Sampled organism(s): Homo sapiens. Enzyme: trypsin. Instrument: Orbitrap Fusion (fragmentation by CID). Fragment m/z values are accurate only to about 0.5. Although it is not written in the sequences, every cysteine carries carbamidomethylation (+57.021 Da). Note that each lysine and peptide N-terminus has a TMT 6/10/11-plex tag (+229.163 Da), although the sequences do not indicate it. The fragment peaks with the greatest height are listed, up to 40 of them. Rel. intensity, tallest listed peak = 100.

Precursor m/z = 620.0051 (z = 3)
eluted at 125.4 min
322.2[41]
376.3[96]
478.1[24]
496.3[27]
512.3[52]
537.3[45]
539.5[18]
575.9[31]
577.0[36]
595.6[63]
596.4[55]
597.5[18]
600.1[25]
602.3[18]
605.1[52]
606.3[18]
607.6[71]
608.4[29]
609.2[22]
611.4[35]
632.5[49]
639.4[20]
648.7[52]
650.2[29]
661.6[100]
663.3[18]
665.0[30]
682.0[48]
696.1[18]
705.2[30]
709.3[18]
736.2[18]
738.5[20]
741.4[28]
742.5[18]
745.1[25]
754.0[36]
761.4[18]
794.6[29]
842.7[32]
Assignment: GPQPGPSASSLLSQFR (prob. 0.90)
Modifications: only the fixed ones
Calculated mass: 1856.9948 Da
Mass error: -0.7 ppm
Cleavages seen: 6 of 15
From protein: Proline-rich protein 12 (PRR12, Q9ULL5)
Protein's organism: Homo sapiens
Order taken from the database: G1-Q3, P4-L11
Ion assignments: b12^2 at 661.6 | b11^2 at 605.1 | b3 at 512.3 | y4 at 537.3 | y2 at 322.2 | b15^2 at 842.7 | b13^2 at 705.2 | y5 at 650.2 | b10-18^2 or y10-18^2 at 539.5 | b13-18^2 at 696.1